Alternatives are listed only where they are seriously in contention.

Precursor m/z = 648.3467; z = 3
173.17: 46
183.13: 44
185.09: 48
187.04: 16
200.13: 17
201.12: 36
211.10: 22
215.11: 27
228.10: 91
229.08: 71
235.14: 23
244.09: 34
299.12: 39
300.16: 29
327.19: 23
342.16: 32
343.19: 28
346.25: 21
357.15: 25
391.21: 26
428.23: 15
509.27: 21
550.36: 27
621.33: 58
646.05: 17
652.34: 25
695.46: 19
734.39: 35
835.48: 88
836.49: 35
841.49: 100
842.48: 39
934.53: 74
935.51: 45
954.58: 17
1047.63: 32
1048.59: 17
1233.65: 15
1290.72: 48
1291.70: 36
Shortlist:
1. LNYYVGGEIVTIAHLDR[+10.0083], probability 99%
PTMs: a heavy SILAC label on R17; Chemical formula: C82[13C]6H137N19[15N]4O26; Error: -0.3 ppm; From protein: Coatomer subunit beta' (COPB2, P35606); Protein's organism: Homo sapiens; Measured neutral mass: 1942.018 Da; Residues the ladder does not order: L1-N2, G7-E8, H14-L15
Peak identities:
185.09 y1
200.13 a2
211.10 b2-NH3
228.10 b2
300.16 y2
327.19 b5++
391.21 b3
550.36 y4
621.33 y5
646.05 y12++
695.46 y13++
734.39 y6
835.48 y7
836.49 y7 M+1
934.53 y8
935.51 y8 M+1
1047.63 y9
1048.59 y9 M+1
1233.65 y11
1290.72 y12
1291.70 y12 M+1

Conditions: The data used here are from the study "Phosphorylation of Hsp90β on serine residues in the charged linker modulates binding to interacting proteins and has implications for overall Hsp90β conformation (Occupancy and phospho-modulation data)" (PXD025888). The origin of the sample is Homo sapiens. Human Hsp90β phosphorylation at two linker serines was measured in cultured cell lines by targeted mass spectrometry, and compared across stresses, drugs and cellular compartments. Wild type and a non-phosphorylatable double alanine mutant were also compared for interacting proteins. Run on Orbitrap Fusion. Low-resolution MS/MS; allow 0.5 m/z on fragment masses.